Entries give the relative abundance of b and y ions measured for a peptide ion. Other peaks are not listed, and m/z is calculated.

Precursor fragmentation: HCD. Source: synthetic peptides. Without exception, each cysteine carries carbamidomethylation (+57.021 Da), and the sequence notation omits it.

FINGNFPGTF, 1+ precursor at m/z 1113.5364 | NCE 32
166.086 10 = y1;
261.160 20 = b2;
267.134 24 = y2;
375.203 23 = b3;
421.208 100 = y4;
432.224 11 = b4;
546.267 17 = b5;
568.277 35 = y5;
693.336 40 = b6

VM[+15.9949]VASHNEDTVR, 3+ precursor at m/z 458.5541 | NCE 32
175.119 28 = y1;
247.111 46 = b2;
274.187 10 = y2;
321.157 2 = b6^2;
346.180 15 = b3;
375.235 40 = y3;
435.707 76 = y7^2;
479.223 65 = y8^2;
490.262 35 = y4;
514.741 70 = y9^2;
564.276 65 = y10^2;
619.305 39 = y5;
637.793 36 = y11^2;
733.348 100 = y6;
870.406 23 = y7;
957.438 36 = y8;
1028.476 27 = y9;
1127.544 2 = y10

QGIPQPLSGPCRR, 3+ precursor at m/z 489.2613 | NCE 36
175.119 29 = y1;
186.087 20 = b2;
299.171 14 = b3;
366.682 5 = y6^2;
423.224 6 = y7^2;
471.751 89 = y8^2;
491.251 4 = y3;
535.780 11 = y9^2;
584.306 100 = y10^2;
640.848 6 = y11^2;
669.359 8 = y12^2;
732.357 6 = y6;
942.494 9 = y8

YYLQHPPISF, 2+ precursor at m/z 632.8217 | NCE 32
166.086 39 = y1;
253.118 40 = y2;
327.134 27 = b2;
401.698 2 = b6^2;
440.218 4 = b3;
463.255 7 = y4;
560.308 100 = y5;
568.277 4 = b4;
697.367 12 = y6;
705.336 22 = b5;
802.388 6 = b6;
825.425 3 = y7;
899.441 2 = b7;
938.509 19 = y8;
1012.525 9 = b8;
1099.557 3 = b9;
1101.573 6 = y9